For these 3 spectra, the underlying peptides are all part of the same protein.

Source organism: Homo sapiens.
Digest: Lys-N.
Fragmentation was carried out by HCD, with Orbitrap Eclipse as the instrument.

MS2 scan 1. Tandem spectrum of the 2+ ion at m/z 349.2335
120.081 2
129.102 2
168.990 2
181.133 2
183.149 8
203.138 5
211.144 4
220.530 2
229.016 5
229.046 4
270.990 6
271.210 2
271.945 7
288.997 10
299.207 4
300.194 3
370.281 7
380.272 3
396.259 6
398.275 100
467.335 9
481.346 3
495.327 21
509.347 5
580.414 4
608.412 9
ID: KGIVPLA
Chance of being right: 0.99
Annotation:
int PL-CO	183.149
y2	203.138
int PL	211.144
a3	271.210
b3	299.207
y3	300.194
a4	370.281
b4	398.275
a5	467.335
b5	495.327
a6	580.414
b6	608.412

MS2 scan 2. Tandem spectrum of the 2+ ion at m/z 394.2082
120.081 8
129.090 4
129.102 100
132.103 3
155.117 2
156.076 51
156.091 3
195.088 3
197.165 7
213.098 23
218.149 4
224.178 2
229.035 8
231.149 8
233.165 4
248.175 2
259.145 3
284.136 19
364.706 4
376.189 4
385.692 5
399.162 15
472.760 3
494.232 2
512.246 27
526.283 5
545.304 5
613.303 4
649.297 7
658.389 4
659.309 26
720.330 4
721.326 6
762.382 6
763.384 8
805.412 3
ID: KFLDAGH
Chance of being right: 0.99
Annotation:
imm F	120.081
y1	156.076
y2-H2O	195.088
y2	213.098
a2	248.175
b2-NH3	259.145
y3	284.136
p-NH3++	385.692
y4	399.162
y5-H2O	494.232
y5	512.246
y6	659.309

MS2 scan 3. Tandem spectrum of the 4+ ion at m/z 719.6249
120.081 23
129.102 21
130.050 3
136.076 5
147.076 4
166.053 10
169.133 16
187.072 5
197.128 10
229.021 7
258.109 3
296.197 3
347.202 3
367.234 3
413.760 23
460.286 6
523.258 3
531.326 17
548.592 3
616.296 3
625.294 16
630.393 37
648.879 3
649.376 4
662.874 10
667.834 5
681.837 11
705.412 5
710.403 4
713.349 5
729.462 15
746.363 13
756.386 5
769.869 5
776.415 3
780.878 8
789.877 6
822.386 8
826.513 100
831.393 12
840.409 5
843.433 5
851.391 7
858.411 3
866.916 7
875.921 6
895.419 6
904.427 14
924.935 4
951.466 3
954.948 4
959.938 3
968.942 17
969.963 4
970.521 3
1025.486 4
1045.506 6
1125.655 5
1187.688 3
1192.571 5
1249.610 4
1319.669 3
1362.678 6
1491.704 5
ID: KTFSHELSDFGLESTAGEIPVVAIRTA
Chance of being right: 0.99
Annotation:
imm F	120.081
int PV-CO	169.133
int GE	187.072
int PV	197.128
int AGE	258.109
int PVV	296.197
y3	347.202
int PVVA	367.234
y8++	413.760
y4	460.286
b9++	523.258
y5	531.326
b11-H2O++	616.296
b11++	625.294
y6	630.393
y13++	649.376
b12++	681.837
y7	729.462
b13++	746.363
b14-H2O++	780.878
b14++	789.877
y8	826.513
b15-H2O++	831.393
b15++	840.409
b7	843.433
b16-H2O++	866.916
b16++	875.921
b17-H2O++	895.419
b17++	904.427
b18-H2O++	959.938
b18++	968.942
b19++	1025.486
b9	1045.506
y11	1125.655
b10	1192.571
b12	1362.678
b13	1491.704

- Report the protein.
  Protein disulfide-isomerase A3 (PDIA3, P30101).

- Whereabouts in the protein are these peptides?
  KGIVPLA (75-81), KFLDAGH (289-295), KTFSHELSDFGLESTAGEIPVVAIRTA (305-331).

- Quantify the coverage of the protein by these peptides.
  Sequence coverage is 8% (41 of 505 residues).